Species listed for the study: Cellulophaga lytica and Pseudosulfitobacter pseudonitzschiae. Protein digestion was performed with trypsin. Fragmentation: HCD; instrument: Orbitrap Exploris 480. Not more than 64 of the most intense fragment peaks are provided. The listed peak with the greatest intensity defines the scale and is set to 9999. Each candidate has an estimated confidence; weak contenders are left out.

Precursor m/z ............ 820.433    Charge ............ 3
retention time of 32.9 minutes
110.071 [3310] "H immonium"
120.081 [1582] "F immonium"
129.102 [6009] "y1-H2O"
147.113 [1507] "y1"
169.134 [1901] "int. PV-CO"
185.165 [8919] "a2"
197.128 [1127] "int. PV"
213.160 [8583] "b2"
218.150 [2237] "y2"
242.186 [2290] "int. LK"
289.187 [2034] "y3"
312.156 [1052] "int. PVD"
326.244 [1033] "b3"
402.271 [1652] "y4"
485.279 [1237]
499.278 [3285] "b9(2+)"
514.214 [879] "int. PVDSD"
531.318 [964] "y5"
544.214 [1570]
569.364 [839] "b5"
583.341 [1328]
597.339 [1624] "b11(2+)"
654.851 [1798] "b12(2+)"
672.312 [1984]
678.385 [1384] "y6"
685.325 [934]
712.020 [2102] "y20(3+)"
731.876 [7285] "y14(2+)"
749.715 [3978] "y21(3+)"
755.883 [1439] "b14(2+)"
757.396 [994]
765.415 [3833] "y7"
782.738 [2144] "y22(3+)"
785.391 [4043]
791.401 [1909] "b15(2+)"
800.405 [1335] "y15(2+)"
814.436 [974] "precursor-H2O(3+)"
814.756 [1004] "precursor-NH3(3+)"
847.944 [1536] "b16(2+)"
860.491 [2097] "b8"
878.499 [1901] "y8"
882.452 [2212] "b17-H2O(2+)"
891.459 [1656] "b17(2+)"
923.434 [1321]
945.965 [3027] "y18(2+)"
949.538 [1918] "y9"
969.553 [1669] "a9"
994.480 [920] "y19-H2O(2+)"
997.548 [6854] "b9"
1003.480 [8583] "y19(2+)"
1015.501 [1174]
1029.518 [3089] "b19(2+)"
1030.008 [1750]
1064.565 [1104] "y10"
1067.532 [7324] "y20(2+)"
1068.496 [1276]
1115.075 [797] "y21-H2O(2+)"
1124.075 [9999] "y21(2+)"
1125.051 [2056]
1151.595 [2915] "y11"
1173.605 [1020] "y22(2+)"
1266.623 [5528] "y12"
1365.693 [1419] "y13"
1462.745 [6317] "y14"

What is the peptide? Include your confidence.
#1 IVLKDGSFHPVDSDALSFELAAK (confident, 99%)